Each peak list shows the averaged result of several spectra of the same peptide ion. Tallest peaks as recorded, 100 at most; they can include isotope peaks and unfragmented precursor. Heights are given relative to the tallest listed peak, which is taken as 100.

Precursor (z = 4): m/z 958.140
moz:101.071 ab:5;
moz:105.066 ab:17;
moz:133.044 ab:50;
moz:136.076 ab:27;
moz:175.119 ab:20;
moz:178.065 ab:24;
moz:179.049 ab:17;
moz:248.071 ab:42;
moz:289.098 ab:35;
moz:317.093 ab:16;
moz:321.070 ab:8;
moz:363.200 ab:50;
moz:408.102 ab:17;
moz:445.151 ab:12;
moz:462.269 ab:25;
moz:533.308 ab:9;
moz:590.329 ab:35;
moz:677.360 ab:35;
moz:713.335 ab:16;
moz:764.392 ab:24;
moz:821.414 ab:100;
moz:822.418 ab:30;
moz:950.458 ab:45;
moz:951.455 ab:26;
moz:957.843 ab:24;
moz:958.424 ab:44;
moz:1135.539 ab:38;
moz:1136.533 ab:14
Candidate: SC(+57.02)C(+57.02)QPSC(+57.02)C(+57.02)QISSC(+57.02)GTGC(+57.02)GIGGGISYGQEGSSGAVSTR
Estimated probability: 0.90
Modified residues: carbamidomethylation on C2, carbamidomethylation on C3, carbamidomethylation on C7, carbamidomethylation on C8, carbamidomethylation on C13 and carbamidomethylation on C17 | Share of listed intensity explained: 79% | Cleavages seen: 12 of 36 | Source protein: Keratin-associated protein 1-5 (KRTAP1-5, Q9BYS1) | Position in protein: 79-115 | Protein's organism: Homo sapiens | Order not shown by the fragments: S1-C2, Q4-Y25, G26-Q27, S35-T36
Peak annotations: 175.119: y1; 363.200: y3; 462.269: y4; 533.308: y5; 590.329: y6; 677.360: y7; 764.392: y8; 821.414: y9; 950.458: y10; 1135.539: y12; 248.071: b2; 408.102: b3; 289.098: int(C(+57.02)Q); 321.070: int(C(+57.02)C(+57.02)); 101.071: Q immonium; 133.044: C(cam) immonium; 136.076: Y immonium; 822.418: y9 isotope; 951.455: y10 isotope; 1136.533: y12 isotope

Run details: Sample organism: Homo sapiens. Acquired with HCD fragmentation.